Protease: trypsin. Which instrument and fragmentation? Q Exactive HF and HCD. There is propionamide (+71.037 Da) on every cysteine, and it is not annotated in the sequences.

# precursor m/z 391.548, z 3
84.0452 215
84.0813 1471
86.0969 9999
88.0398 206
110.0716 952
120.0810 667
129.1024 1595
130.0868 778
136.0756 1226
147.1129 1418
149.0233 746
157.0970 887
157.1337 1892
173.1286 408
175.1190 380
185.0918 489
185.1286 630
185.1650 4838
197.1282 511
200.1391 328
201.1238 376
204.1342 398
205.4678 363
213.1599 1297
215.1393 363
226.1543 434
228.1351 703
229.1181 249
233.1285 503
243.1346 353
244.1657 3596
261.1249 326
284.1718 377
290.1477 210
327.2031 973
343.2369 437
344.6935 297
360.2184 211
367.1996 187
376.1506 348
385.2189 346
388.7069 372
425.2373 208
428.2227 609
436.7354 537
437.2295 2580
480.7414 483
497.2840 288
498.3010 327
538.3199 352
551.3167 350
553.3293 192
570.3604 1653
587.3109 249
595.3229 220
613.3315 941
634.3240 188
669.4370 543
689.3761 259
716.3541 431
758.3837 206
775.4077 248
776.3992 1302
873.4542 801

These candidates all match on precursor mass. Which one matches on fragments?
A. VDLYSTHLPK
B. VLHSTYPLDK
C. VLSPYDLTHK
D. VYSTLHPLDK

Answer: C
Ion types: b and y; matched: 2 for A, 3 for B, 11 for C and 1 for D.

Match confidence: near certain, 99%
Ions assigned: {"imm L/I": 86.10, "a2+": 185.17, "y7++": 437.23, "y1-H2O+": 129.10, "imm K-NH3": 84.08, "y1+": 147.11, "y6+": 776.40, "b2+": 213.16, "imm Y": 136.08, "imm H": 110.07, "y5+": 613.33, "int(SP-CO)": 157.10, "y7+": 873.45, "y1-NH3+": 130.09, "y7-H2O++": 428.22, "int(LT-H2O)": 197.13, "int(PY-CO)": 233.13, "int(SP)": 185.09, "y8++": 480.74, "int(LS-CO)": 173.13, "y2+": 284.17, "int(LS)": 201.12, "y6++": 388.71, "int(LT)": 215.14, "int(PYD)": 376.15, "y3+": 385.22, "y4+": 498.30, "int(PY)": 261.12, "int(DL)": 229.12, "y5-H2O+": 595.32, "imm D": 88.04, "y6-H2O+": 758.38}